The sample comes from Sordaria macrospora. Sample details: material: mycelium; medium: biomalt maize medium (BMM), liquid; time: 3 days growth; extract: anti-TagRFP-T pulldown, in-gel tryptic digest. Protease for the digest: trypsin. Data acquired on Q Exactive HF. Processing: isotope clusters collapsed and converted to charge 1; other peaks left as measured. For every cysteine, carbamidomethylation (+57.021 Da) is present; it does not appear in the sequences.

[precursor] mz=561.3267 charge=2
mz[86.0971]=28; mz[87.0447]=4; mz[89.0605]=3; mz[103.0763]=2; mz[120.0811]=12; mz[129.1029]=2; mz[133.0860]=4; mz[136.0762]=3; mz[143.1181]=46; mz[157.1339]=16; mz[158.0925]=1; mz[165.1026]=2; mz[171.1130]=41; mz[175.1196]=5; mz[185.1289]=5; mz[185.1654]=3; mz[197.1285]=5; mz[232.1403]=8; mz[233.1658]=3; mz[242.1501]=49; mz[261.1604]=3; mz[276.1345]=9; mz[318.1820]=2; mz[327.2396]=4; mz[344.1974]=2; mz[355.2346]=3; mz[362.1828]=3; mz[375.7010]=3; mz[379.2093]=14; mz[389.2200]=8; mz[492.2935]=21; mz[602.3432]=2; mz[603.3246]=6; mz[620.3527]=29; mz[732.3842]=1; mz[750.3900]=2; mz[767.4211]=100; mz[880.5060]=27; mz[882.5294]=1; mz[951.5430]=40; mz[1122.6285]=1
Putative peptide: GIAIFQLFGR
Probability: 99%
Modified residues: none; Calculated mass: 1120.6393 Da; Intensity explained: 93%; Cleavages seen: 8 of 9; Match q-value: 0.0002; From protein: Major facilitator superfamily (MFS) profile domain-containing protein (SMACR_09292, A0A8S9A3P3); Residues: 430-439; Taxon: Sordaria macrospora; Order not fixed by the main ion series: G1-I2
Interpreted peaks: 175.1196 -> y1+ | 232.1403 -> y2+ | 379.2093 -> y3+ | 492.2935 -> y4+ | 620.3527 -> y5+ | 767.4211 -> y6+ | 880.5060 -> y7+ | 951.5430 -> y8+ | 171.1130 -> b2+ | 242.1501 -> b3+ | 355.2346 -> b4+ | 158.0925 -> y1-NH3+ | 362.1828 -> y3-NH3+ | 603.3246 -> y5-NH3+ | 750.3900 -> y6-NH3+ | 375.7010 -> y6-NH3++ | 143.1181 -> a2+ | 327.2396 -> a4+ | 157.1339 -> internal IA-CO | 185.1289 -> internal IA | 233.1658 -> internal IF-CO | 261.1604 -> internal IF | 276.1345 -> internal FQ | 318.1820 -> internal LFG | 389.2200 -> internal IFQ | 86.0971 -> imm. L/I | 120.0811 -> imm. F